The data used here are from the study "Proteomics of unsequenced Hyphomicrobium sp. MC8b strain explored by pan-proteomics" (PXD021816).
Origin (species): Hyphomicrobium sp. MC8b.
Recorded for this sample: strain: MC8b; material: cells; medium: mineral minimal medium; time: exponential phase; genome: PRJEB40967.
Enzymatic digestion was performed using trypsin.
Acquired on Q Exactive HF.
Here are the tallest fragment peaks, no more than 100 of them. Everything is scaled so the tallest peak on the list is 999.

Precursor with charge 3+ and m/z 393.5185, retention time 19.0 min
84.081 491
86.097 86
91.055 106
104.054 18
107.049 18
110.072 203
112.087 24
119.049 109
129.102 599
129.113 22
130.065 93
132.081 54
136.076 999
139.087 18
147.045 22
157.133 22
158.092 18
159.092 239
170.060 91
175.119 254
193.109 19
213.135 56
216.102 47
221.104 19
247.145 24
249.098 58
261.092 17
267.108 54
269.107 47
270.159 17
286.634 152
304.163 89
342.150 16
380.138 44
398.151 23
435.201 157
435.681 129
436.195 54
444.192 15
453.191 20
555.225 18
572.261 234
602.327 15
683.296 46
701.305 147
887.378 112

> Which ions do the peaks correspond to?
136.076: imm Y, 84.081: imm K-NH3, 175.119: y(1), 159.092: imm W, 572.261: y(4), 110.072: imm H, 435.201: y(3), 286.634: y(4)²⁺, 701.305: y(5), 435.681: y(6)-NH3²⁺, 887.378: y(6), 304.163: y(2), 249.098: int(EH-H2O), 267.108: int(EH), 269.107: int(HM), 683.296: y(5)-H2O, 380.138: int(EHM-H2O), 112.087: imm R-NH3, 398.151: int(EHM), 129.113: imm R, 453.191: int(WEH), 158.092: y(1)-NH3, 104.054: imm M, 261.092: int(ME), 342.150: y(5)-H2O²⁺, 444.192: y(6)²⁺

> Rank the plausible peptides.
YKWEHMER
Confidence: very high, 99%
Next best: none close

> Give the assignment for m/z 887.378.
Ion: y(6). m/z: 887.378. Corresponds to the last 6 residues (WEHMER), charge 1+.

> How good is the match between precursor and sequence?
That is an error of -0.2 ppm, since the calculated m/z is 393.5186.

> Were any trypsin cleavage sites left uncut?
Missed after K2; count 1.